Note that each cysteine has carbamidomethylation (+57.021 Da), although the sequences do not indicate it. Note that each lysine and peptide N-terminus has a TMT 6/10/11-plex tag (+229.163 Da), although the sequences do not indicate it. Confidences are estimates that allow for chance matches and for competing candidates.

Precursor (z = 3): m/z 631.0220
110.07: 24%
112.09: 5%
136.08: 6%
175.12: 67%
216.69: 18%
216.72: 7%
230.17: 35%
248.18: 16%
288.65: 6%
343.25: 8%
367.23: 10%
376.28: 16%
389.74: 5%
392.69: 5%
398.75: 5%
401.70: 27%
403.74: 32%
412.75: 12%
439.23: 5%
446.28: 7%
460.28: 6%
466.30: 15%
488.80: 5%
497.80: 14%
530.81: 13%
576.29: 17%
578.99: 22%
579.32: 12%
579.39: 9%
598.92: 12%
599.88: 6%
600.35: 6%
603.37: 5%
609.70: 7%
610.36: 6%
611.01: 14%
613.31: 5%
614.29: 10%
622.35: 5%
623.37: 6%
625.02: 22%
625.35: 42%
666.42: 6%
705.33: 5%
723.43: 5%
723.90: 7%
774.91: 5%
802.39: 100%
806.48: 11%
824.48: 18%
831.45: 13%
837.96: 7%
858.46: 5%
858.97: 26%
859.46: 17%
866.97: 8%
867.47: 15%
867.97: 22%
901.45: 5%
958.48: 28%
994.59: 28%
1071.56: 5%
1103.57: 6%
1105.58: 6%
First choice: ILEMDKEENRR (confidence 90%)
Modifications: only the fixed ones
Calculated monoisotopic mass: 1890.0399 Da
Mass error: +2.3 ppm
Matched intensity: 28%
Cleavages seen: 4 of 10
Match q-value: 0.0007
Source protein: RNA demethylase ALKBH5 (Alkbh5, D3ZKD3)
Location: 340-350
Organism: Rattus norvegicus
Precursor neutral mass: 1890.044 Da
Fragment matches: y1+ = 175.12; prec-NH3+++ = 625.35; whole tag = 230.17; b10++ = 858.97; prec-H2O+++ = 625.02; b5+ = 831.45; y6++ = 530.81; y7-H2O++ = 579.32; b1+ = 343.25; b8++ = 723.90; immonium R-NH3 = 112.09; y10++ = 774.91

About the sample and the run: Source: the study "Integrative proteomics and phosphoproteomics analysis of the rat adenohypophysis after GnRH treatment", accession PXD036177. Sample organism: Rattus norvegicus. Recorded for this sample: material: adenohypophysis; multiplexed conditions: negative control and GnRH (gonadorelin) treated. Cleavage enzyme: trypsin. Acquisition: HCD on Q Exactive HF.